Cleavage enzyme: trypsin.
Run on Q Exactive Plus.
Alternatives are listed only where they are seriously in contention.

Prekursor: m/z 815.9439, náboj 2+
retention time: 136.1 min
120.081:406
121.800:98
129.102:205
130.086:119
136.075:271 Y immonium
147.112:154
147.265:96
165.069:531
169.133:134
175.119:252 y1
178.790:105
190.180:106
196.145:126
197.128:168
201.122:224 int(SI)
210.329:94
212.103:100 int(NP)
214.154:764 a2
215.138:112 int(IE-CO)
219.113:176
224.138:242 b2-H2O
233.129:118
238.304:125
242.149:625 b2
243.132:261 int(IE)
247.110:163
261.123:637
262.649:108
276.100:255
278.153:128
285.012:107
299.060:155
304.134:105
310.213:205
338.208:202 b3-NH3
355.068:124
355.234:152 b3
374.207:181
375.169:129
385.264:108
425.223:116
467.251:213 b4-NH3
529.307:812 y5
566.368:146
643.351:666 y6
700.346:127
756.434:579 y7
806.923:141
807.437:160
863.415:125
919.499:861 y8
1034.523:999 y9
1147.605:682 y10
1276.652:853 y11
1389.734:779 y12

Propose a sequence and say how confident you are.
#1 QLIELDYLNPGSIR (secure, 99%)

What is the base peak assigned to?
m/z 1034.523 = y9; the last 9 residues (DYLNPGSIR), charge 1+.